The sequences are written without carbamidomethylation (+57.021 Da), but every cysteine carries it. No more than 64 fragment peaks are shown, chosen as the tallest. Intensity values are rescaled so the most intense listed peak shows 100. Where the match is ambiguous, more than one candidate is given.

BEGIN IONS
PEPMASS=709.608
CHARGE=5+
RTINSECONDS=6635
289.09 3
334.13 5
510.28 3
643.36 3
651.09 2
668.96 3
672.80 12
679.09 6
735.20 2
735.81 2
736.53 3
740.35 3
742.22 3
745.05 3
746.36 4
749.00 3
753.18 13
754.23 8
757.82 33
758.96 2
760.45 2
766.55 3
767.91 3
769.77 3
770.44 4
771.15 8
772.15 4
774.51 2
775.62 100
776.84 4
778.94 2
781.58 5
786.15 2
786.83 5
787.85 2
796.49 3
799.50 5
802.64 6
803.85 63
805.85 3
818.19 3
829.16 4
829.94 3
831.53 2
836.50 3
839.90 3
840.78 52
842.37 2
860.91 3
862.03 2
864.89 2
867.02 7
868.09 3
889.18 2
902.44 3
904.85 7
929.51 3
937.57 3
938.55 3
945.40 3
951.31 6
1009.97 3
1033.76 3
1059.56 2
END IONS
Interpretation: DAFIASEVLIKQIPRLLGPGLSKAGKFPSPVSHA 90%
Matched intensity: 2%; Bond coverage: 3 of 33; Source protein: Large ribosomal subunit protein uL1B (rpl101, O74836); Location: 107-140; Measured neutral mass: 3543.004 Da
Annotated peaks:
b3	334.13
y5	510.28
b10	1059.56

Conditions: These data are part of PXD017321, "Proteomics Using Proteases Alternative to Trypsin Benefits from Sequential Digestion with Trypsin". Taxonomy: Schizosaccharomyces pombe OY26. The spectra come from LTQ Orbitrap Elite, and fragmentation was by CID. Fragment m/z values are accurate only to about 0.5.